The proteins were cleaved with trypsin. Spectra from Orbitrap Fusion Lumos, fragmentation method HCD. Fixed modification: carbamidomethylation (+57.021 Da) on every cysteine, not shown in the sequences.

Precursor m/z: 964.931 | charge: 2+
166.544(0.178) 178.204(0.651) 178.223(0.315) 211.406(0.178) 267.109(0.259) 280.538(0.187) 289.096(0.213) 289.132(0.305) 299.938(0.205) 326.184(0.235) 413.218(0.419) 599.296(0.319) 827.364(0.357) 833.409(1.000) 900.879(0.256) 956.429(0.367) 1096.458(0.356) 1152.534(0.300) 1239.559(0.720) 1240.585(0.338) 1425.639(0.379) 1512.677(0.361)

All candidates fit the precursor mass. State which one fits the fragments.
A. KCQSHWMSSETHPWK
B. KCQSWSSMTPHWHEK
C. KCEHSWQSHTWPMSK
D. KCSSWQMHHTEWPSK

Final answer: B, KCQSWSSMTPHWHEK.

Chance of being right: 0.99
Ion assignments:
* 413.218 = y3
* 599.296 = y4
* 833.409 = y6
* 1152.534 = y9
* 1239.559 = y10
* 1425.639 = y11
* 1512.677 = y12
* 900.879 = y14^2
* 289.132 = b2
* 1096.458 = b9
* 827.364 = b13^2
* 956.429 = precursor-17^2
* 267.109 = int HE
* 289.096 = int CQ